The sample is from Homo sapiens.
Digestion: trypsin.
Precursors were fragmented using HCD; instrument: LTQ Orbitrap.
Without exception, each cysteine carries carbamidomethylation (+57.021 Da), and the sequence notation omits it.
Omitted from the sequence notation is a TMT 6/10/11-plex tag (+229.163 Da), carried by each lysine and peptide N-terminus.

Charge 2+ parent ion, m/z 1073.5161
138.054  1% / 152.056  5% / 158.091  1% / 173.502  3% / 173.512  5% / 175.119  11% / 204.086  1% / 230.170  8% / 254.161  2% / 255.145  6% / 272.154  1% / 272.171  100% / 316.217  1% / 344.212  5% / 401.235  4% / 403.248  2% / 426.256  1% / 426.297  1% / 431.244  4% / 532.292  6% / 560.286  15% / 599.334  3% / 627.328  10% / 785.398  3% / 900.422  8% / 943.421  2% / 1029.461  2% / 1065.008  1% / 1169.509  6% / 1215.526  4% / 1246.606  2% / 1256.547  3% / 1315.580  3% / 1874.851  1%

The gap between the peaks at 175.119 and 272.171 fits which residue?
That is a gap of 97.052, so it matches proline (P) (residue mass 97.053).

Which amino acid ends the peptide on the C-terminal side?
Arginine (R).

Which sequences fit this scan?
NSEPQDEGELFQGVDPR
Confidence: very high

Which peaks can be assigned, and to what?
175.119 y1 +R, 272.171 y2 +P, 1246.606 y11, 344.212 b1 +N, 431.244 b2 +S, 560.286 b3 +E, 785.398 b5 +PQ, 900.422 b6 +D, 1029.461 b7 +E, 1215.526 b9 +GE, 1874.851 b15, 158.091 y1-NH3, 254.161 y2-H2O, 255.145 y2-NH3, 316.217 a1, 403.248 a2, 532.292 a3, 1065.008 precursor-NH3++, 230.170 tag ion

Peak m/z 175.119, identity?
What appears at m/z 175.119 is y1, namely the last residue (R), charge 1+.